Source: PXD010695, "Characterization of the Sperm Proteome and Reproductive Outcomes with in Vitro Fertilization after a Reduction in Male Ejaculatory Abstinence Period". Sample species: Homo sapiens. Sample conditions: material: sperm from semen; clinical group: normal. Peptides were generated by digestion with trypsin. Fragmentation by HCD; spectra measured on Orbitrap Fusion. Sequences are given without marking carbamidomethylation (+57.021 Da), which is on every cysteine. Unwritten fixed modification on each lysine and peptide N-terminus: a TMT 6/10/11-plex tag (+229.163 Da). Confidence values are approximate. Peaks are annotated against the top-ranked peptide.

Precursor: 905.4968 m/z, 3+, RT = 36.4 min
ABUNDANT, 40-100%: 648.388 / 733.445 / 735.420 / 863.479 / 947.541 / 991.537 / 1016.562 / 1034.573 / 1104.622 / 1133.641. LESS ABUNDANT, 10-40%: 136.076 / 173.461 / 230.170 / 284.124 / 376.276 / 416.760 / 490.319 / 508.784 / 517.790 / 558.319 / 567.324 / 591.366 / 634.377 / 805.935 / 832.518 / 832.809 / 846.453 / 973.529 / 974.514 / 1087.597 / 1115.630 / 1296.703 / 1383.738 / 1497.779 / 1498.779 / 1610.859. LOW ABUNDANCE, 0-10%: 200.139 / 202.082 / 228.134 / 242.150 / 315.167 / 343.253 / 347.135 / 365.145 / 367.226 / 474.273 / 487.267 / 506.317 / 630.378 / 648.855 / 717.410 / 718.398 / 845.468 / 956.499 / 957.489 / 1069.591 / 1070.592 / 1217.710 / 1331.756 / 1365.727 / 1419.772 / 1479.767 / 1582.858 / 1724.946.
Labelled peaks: y1 376.276, y2 490.319, y3 591.366, y4 648.388, y5 735.420, y6 863.479, y7 991.537, y8 1104.622, y9 1217.710, y10 1331.756, b1 343.253, b2 506.317, b3 634.377, b4 733.445, b5 832.518, b6 947.541, b7 1034.573, b8 1133.641, b9 1296.703, b10 1383.738, b11 1497.779, b12 1610.859, y4-H2O 630.378, y5-H2O 717.410, y5-NH3 718.398, y6-H2O 845.468, y6-NH3 846.453, y7-H2O 973.529, y7-NH3 974.514, y7-H2O++ 487.267, y8-NH3 1087.597, b7-H2O 1016.562, b8-H2O 1115.630, b10-H2O 1365.727, b11-H2O 1479.767, internal QV-CO 200.139, internal SN 202.082, internal QV 228.134, internal LQ 242.150, internal SNI 315.167, internal YSN-H2O 347.135, internal YSN 365.145, immonium Y 136.076, whole tag 230.170, b11 iso1 1498.779
Suggested sequence: IYQVVDSVYSNILQQSGTNK
How sure: 99%
Next best: none
PTMs: only the fixed ones
Calculated monoisotopic mass: 2713.4692 Da
Error: -0.2 ppm
Matched intensity: 81%
Backbone bonds with an ion: 19 of 19
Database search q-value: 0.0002
Protein: Fibrous sheath-interacting protein 2 (FSIP2, Q5CZC0)
Location: 6418-6437
Protein's organism: Homo sapiens
Measured neutral mass: 2713.469 Da
Residues the ladder does not order: none